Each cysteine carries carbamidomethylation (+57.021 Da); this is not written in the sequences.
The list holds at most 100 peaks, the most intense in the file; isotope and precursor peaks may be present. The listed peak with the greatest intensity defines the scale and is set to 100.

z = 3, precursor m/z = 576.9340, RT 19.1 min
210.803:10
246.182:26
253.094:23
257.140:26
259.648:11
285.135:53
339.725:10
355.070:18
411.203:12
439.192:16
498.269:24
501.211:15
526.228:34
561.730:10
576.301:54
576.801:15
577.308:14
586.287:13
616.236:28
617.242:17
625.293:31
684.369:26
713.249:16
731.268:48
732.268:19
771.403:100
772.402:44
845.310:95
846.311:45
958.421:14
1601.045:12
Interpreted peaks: y(2) = 246.18; y(4) = 498.27; y(6) = 684.37; y(7) = 771.40; b(2) = 285.14; b(4) = 501.21; b(5) = 616.24; b(6) = 731.27; b(7) = 845.31; b(6)-H2O = 713.25; a(2) = 257.14; internal HD = 253.09; internal SSVH = 411.20; internal SVHD = 439.19; b(5) isotope = 617.24; b(6) isotope = 732.27; y(7) isotope = 772.40; b(7) isotope = 846.31
Peptide matches: {"HFTDDDNISSVHDVK": "99%"}
Mods: none
Formula: C73H109N21O28
Calculated monoisotopic mass: 1727.7751 Da
Precursor mass error: +2.9 ppm
Bond coverage: 9 of 14
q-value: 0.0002
Measured neutral mass: 1727.780 Da

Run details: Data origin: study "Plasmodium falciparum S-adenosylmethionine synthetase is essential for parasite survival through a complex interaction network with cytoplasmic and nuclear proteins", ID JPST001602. Sample details: organism: Plasmodium falciparum; strain: NF54; extract: streptavidin pull-down of biotinylated proteins; method: nanoLC-MS/MS Orbitrap Exploris 480 DDA positive mode. The digestion used trypsin. Fragment ions were generated by HCD.